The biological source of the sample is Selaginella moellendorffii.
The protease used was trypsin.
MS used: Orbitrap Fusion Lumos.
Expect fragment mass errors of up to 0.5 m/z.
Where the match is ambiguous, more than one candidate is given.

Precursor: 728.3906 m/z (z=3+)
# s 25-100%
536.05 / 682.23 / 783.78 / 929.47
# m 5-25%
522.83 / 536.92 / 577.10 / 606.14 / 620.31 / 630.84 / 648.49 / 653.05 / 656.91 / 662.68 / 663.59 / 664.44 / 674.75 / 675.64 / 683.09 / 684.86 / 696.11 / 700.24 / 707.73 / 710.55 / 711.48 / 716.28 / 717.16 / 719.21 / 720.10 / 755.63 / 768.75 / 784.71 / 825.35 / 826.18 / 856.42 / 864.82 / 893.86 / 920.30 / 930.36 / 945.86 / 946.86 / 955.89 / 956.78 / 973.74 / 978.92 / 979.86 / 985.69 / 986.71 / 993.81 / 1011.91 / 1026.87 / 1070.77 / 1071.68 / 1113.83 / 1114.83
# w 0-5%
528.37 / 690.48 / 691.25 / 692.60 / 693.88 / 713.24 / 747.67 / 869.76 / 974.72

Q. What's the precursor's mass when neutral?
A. Taking the proton mass 1.00728 off the m/z and then multiplying by 3 gives 2182.150 Da.

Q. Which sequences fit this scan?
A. NLVAHLHAEKPPSDVTAEVR
Probability: 99%

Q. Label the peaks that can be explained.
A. {"y10^2": 536.05, "b11^2": 606.14, "b6": 648.49, "y18^3": 653.05, "y13^2": 700.24, "b14^2": 755.63, "y14^2": 768.75, "y15^2": 825.35, "y16^2": 893.86, "y17^2": 929.47, "b18^2": 955.89, "y9": 973.74, "y9+i": 974.72, "y18^2": 978.92, "b9": 985.69, "b9+i": 986.71, "y10": 1070.77, "y10+i": 1071.68, "b10": 1113.83, "b10+i": 1114.83}

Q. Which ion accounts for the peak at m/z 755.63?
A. What appears at m/z 755.63 is b14^2, namely the first 14 residues (NLVAHLHAEKPPSD), charge 2+.